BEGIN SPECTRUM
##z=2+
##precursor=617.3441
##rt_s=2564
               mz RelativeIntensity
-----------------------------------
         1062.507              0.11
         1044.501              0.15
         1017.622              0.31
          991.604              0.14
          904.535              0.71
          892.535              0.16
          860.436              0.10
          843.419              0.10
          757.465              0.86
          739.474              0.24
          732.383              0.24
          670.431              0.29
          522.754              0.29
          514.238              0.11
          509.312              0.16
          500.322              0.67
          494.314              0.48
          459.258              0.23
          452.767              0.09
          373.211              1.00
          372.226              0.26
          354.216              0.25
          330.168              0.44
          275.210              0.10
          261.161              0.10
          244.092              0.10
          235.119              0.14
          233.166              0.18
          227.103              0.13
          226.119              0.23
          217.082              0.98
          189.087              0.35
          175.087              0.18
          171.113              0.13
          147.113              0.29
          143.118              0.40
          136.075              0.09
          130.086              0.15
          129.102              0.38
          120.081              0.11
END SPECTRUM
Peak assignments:
147.11,y1 +K
275.21,y2 +K
500.32,y4 +PQ
670.43,y6 +GL
757.47,y7 +S
904.54,y8 +F
452.77,y8++
1017.62,y9 +L
509.31,y9++
217.08,b2 +SE
330.17,b3 +L
129.10,y1-H2O
130.09,y1-NH3
189.09,a2
143.12,int(GL-CO)
171.11,int(GL)
226.12,int(PQ)
233.17,int(LF-CO)
261.16,int(LF)
354.22,int(PQK)
120.08,Imm-F
Best candidate: SELFSGLPQKK, probability 0.99
Precursor mass error: -2.3 ppm | Share of listed intensity explained: 63% | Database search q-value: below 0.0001 | Order taken from the database: S1-E2, G6-L7, P8-Q9
Further peaks fit a co-eluting peptide: KLVAIVDPHIK [z=2] - y4 494.31, b7 739.47, y8 892.54, y9 991.60

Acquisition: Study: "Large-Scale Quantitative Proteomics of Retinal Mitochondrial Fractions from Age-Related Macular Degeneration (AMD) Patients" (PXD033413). Biological source: Homo sapiens. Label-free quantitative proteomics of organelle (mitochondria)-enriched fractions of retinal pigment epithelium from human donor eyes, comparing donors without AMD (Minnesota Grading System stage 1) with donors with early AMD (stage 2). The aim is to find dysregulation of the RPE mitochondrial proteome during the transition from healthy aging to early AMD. Experimental condition: material: retinal pigment epithelium, organelle-enriched fraction; clinical group: early AMD (Minnesota Grading System stage 2). The protein sample was treated with trypsin for digestion. Acquisition instrument: Orbitrap Fusion Lumos.